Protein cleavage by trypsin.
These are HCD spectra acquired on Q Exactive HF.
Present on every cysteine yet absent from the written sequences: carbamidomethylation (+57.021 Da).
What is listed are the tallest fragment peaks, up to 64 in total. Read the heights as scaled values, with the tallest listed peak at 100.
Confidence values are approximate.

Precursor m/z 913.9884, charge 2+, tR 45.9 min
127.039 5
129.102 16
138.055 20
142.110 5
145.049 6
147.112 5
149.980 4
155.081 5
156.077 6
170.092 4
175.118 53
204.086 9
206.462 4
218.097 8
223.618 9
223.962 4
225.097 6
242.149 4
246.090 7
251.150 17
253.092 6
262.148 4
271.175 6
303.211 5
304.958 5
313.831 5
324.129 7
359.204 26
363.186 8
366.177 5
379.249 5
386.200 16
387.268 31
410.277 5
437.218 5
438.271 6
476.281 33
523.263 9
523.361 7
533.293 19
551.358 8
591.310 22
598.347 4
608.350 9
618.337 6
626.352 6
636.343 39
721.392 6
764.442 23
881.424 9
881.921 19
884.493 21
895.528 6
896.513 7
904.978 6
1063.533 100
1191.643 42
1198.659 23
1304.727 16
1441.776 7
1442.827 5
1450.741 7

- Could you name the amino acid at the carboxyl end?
  Residue: arginine (R).

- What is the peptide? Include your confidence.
  KAADHLKPFLDDSTLR (confidence 99%)

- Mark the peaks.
  y1 175.118, internal DH-CO 225.097, internal HL 251.150, internal DH 253.092, b3 271.175, internal ADH 324.129, internal DHL 366.177, b4 386.200, y4 476.281, b5 523.263, y5 591.310, a6 608.350, b6-H2O 618.337, b6 636.343, y12 2+ 721.392, b7 764.442, precursor-H2O 2+ 904.978, y9 1063.533, y10 1191.643, y11 1304.727, y12 1441.776

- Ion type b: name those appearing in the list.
  b3, b4, b5, b6 and b7.